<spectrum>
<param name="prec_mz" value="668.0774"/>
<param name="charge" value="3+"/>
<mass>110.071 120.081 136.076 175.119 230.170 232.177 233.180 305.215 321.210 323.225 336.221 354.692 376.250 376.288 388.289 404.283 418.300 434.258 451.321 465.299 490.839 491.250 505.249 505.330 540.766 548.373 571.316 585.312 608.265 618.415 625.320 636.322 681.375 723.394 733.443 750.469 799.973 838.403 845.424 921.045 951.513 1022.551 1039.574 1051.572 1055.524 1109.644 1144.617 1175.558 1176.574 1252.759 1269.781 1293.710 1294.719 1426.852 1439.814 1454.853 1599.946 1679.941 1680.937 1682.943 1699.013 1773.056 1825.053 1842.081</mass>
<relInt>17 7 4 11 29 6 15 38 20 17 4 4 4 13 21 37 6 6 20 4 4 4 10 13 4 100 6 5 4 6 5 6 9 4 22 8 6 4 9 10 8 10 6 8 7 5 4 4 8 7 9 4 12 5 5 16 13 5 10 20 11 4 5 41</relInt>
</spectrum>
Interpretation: (tmtpro)-VTLDW(diox)AK(tmtpro)PK(tmtpro)
Confidence in the match: 0.90
Runners-up: nothing close
Precursor mass error: +1.2 ppm; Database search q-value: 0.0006; Source protein: Nucleolin (Ncl, P09405); Species: Mus musculus; Order taken from the database: none
Interpreted peaks:
y2: 548.373
whole tag: 305.215
b1: 404.283
b4: 733.443
y1: 451.321
b7: 1454.853
a1: 376.288
b2: 505.330
b6: 1022.551
y5: 1269.781
b5: 951.513
y5-NH3: 1252.759
y8^2: 799.973
b3: 618.415
a7: 1426.852
y3^2: 490.839

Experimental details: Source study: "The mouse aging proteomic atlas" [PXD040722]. In terms of species, the sample is from Mus musculus. Experimental condition: strain: C57BL/6J; genotype: wild type; mixed in run: ages 6, 15, 24 and 30 months. enzyme=trypsin. The mass spectrometer was Orbitrap Fusion Lumos.